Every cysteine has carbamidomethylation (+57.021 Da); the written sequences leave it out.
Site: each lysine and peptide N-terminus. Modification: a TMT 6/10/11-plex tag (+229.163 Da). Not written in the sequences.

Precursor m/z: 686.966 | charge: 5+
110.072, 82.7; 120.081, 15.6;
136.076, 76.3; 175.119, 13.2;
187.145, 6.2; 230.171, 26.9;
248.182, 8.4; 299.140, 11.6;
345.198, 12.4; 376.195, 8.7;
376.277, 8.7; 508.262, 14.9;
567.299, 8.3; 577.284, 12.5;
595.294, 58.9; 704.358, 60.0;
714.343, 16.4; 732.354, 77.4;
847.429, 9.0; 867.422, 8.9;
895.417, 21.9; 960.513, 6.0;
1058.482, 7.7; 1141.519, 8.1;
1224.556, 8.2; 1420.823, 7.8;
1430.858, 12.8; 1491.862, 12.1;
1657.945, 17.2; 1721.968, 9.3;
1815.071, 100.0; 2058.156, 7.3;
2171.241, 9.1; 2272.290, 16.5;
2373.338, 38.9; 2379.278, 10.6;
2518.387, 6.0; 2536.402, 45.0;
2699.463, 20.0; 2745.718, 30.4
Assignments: 175.119 -> y1; 376.195 -> y3; 847.429 -> y8; 960.513 -> y9; 1430.858 -> y11; 1815.071 -> y14; 2058.156 -> y16; 2171.241 -> y17; 2272.290 -> y18; 2373.338 -> y19; 2536.402 -> y20; 2699.463 -> y21; 345.198 -> b1; 508.262 -> b2; 595.294 -> b3; 732.354 -> b4; 895.417 -> b5; 1058.482 -> b6; 2518.387 -> y20-H2O; 577.284 -> b3-H2O; 714.343 -> b4-H2O; 1141.519 -> b7-H2O; 567.299 -> a3; 704.358 -> a4; 867.422 -> a5; 110.072 -> Imm-H; 136.076 -> Imm-Y; 230.171 -> cleaved tag
Interpretation: DYSHYYTTIQDLRDKILGATIENSR
Match probability: 0.99
Mods: only the fixed ones; Formula: C146[13C]8H242N38[15N]2O48; Monoisotopic mass: 3429.7934 Da; Explained intensity: 84%; Backbone bonds with an ion: 15 of 24; Neutral mass: 3429.794 Da

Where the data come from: The sample was sourced from Homo sapiens. Sample conditions: strain: iPSC line with NKX2-1 GFP and SFTPC tdTomato reporters; material: iPSC-derived alveolar epithelial type 2 cells; genotype: doxycycline-inducible KRAS G12D in AAVS1; extract: whole proteome; tmt mix: doxycycline vs vehicle. Cleaved with trypsin. MS used: Q Exactive HF-X. These are deconvoluted peaks, so an ion of higher charge, the precursor included, can appear at its 1+ m/z.